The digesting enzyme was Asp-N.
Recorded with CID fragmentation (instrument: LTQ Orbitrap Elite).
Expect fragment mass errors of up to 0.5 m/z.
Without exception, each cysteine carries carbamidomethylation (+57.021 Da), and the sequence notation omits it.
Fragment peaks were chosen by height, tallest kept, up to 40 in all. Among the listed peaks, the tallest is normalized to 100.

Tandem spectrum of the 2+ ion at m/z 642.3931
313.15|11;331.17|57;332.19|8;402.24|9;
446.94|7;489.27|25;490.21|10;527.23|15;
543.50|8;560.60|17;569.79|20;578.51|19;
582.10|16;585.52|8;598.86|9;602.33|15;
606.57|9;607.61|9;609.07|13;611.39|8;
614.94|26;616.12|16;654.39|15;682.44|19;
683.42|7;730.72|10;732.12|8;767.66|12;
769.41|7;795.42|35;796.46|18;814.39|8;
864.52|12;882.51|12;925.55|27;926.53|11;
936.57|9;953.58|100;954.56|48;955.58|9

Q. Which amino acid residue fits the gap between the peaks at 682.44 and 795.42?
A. For a gap of 112.98, the match is leucine or isoleucine (L/I), with residue mass 113.08.

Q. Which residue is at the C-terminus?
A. Lysine, written K.

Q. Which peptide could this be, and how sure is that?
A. {"GGAKRVIISAPSK": "99%"}

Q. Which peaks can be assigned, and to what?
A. 331.17 (y3 +PSK), 402.24 (y4 +A), 489.27 (y5 +S), 602.33 (y6 +I), 814.39 (y8 +VI), 585.52 (y11^2 +AKR), 682.44 (b7), 795.42 (b8 +I), 882.51 (b9 +S), 953.58 (b10 +A), 313.15 (y3-H2O), 864.52 (b9-H2O), 936.57 (b10-NH3), 654.39 (a7), 925.55 (a10), 490.21 (y5 M+1), 683.42 (b7 M+1), 954.56 (b10 M+1)